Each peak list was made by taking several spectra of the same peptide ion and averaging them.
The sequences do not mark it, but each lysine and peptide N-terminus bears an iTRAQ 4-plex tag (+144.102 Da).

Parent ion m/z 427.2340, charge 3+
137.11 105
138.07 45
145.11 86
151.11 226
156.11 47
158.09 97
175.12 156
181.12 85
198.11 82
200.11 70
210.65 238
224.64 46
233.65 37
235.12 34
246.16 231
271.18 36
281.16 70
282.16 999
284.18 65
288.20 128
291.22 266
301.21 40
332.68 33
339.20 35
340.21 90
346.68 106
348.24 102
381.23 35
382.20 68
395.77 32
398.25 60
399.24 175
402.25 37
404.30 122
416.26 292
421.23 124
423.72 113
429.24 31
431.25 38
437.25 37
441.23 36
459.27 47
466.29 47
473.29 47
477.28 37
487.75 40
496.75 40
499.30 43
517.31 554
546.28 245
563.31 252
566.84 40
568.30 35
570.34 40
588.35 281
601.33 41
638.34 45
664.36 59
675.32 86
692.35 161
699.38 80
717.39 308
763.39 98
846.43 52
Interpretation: RFDEATQLR
How sure: 0.99
Formula: C52[13C]3H90N17[15N]O17
Calculated monoisotopic mass: 1278.6802 Da
Intensity explained: 69%
Assigned peaks: 145.11 whole tag | 151.11 b1^2 | 158.09 y1-NH3 | 175.12 y1 | 224.64 b2^2 | 271.18 y2-NH3 | 282.16 b3^2 | 288.20 y2 | 301.21 b1 | 346.68 b4^2 | 382.20 b5^2 | 398.25 y3-H2O | 399.24 y3-NH3 | 416.26 y3 | 421.23 parent-H2O^3 | 423.72 b6-H2O^2 | 431.25 b2-NH3 | 487.75 b7-H2O^2 | 496.75 b7^2 | 499.30 y4-H2O | 517.31 y4 | 546.28 b3-NH3 | 563.31 b3 | 570.34 y5-H2O | 588.35 y5 | 664.36 a4 | 675.32 b4-NH3 | 692.35 b4 | 699.38 y6-H2O | 717.39 y6 | 763.39 b5 | 846.43 b6-H2O

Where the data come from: Taxonomy: Plasmodium falciparum. Fragmentation method: HCD.